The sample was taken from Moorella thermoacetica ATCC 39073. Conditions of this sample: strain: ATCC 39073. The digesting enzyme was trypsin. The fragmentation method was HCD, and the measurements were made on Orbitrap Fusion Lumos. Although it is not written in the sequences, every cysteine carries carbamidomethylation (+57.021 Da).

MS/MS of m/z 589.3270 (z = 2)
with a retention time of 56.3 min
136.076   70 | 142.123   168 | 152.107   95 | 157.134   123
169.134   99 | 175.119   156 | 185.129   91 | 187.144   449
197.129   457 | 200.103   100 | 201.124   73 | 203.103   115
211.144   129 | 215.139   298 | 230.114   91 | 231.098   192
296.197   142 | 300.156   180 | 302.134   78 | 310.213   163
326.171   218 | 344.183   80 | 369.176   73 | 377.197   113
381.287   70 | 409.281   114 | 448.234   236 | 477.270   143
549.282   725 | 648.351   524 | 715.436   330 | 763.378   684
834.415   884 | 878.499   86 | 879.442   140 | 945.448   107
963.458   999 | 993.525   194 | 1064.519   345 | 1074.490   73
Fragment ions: y7 = 715.44 | y8 +Y = 878.50 | y9 +D = 993.53 | b2 +IA = 185.13 | b3 +D = 300.16 | a2 = 157.13 | Y immonium = 136.08
Rank 1: IADYPLTSGLK
Certainty: probable, 90%
Close rivals: none close
Modifications: none
Molecular formula: C54H88N12O17
Matched intensity: 11%
Bond coverage: 3 of 10
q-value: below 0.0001
Precursor neutral mass: 1176.639 Da
Another precursor seems to contribute: LTEADVTAAMR/2 at m/z 589.30, with y1 = 175.12 | b2 = 215.14 | b3 = 344.18 | y3 = 377.20 | y4 = 448.23 | y5 = 549.28 | y6 = 648.35 | y7 = 763.38 | y8 = 834.42 | y9 = 963.46